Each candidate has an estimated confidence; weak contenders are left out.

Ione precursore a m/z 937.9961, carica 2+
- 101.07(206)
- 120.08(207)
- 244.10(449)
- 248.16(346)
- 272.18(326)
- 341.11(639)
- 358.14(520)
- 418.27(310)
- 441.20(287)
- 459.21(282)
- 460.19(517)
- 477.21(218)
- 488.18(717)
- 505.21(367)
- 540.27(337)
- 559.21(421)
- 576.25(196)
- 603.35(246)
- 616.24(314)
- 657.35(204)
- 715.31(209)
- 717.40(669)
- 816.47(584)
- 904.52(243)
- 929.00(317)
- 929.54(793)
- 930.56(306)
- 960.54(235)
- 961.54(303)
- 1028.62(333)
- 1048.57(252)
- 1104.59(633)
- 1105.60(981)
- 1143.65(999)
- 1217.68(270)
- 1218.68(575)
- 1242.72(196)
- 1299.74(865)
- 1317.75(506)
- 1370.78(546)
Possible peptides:
- QDNFAGVDVLVNNAGITK (0.99)
Modified residues: none | Elemental formula: C81H131N23O28 | Theoretical neutral mass: 1873.9534 Da | Backbone bonds with an ion: 12 of 17 | Protein match: 3-oxoacyl-ACP reductase FabG (fabG, A0AB35FXP8) | Position in protein: 76-93 | Measured neutral mass: 1873.978 Da | Residues the ladder does not order: Q1-D2, V9-L10, N13-A14, G15-I16, T17-K18
Peaks accounted for:
101.07,a1+
120.08,immonium F
244.10,b2+
248.16,y2+
341.11,b3-NH3+
358.14,b3+
418.27,y4+
477.21,a4+
488.18,b4-NH3+
505.21,b4+
576.25,b5+
603.35,y6+
616.24,b6-NH3+
715.31,b7-NH3+
717.40,y7+
816.47,y8+
929.00,parent-H2O++
1028.62,y10+
1143.65,y11+
1242.72,y12+
1299.74,y13+
1370.78,y14+

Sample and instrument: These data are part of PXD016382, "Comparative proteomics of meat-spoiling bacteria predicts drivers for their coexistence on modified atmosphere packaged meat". The sample: material: bacterial cells; medium: meat simulation medium; time: exponential growth phase. Proteolytic enzyme: trypsin. Acquisition details: instrument Q Exactive HF-X, fragmentation HCD.